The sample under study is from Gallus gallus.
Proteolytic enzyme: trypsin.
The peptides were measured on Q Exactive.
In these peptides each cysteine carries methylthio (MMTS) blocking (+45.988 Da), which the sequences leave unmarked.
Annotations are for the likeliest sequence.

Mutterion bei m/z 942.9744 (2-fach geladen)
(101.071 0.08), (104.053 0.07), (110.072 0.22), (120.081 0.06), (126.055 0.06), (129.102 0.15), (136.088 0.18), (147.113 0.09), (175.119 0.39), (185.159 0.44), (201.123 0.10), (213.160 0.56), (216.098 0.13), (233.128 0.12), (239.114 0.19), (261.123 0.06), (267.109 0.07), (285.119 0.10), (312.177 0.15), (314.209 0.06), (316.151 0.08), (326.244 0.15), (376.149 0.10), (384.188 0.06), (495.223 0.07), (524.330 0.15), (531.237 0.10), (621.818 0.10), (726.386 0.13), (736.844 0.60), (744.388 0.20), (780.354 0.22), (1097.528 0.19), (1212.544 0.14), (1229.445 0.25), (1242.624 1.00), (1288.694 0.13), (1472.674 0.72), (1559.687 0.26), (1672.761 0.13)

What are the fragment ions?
[(175.119, "y1"), (312.177, "y2"), (524.330, "y4"), (726.386, "y6"), (1097.528, "y9"), (1212.544, "y10"), (1472.674, "y12"), (736.844, "y12^2"), (1559.687, "y13"), (780.354, "y13^2"), (1672.761, "y14"), (213.160, "b2"), (326.244, "b3"), (201.123, "internal-LS"), (216.098, "internal-QS"), (233.128, "internal-PY-CO"), (261.123, "internal-PY"), (314.209, "internal-ILS"), (316.151, "internal-SDL"), (376.149, "internal-PYD"), (101.071, "immonium Q"), (110.072, "immonium H")]

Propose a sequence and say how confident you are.
VILSPYDNEQSDLVHR
Confidence: 0.99

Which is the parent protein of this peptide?
26S proteasome non-ATPase regulatory subunit 12 (PSMD12, F1NPQ0), residues 274 to 289 (other genes whose proteins hold it: 1).

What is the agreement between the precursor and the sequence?
Calculated m/z: 942.9761; error: -1.9 ppm.